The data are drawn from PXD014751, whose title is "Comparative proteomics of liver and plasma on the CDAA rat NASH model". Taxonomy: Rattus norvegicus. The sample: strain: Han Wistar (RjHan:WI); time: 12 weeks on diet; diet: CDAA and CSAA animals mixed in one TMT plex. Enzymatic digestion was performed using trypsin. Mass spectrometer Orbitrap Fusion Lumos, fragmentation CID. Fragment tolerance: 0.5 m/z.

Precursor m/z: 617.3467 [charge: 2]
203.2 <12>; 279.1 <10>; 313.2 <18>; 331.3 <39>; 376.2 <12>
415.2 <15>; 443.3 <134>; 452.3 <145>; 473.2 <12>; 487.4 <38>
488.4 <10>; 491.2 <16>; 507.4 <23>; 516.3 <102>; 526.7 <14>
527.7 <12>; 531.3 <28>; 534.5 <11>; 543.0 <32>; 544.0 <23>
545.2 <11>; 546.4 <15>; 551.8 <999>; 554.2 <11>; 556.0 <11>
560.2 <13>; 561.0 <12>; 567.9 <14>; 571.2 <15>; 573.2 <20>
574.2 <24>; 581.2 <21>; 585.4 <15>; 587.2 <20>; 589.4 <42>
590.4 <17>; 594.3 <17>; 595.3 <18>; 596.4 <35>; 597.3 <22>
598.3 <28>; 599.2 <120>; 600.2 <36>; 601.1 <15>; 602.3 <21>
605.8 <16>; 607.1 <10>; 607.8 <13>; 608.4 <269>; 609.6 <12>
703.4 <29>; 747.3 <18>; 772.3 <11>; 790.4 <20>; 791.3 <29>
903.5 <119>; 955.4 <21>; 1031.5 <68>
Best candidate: [TMT6plex]-TLTSDVANLA [very strong]
Monoisotopic mass: 1232.6815 Da; Matched intensity: 20%; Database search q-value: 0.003; Protein: Rho-associated protein kinase 2 (Rock2, Q62868); Location: 977-986; Taxon: Rattus norvegicus; Neutral mass: 1232.679 Da
Assignments: 487.4 y5, 602.3 y6, 790.4 y8, 903.5 y9, 331.3 b1, 1031.5 b8, 608.4 p-H2O(2+), 488.4 y5 M+1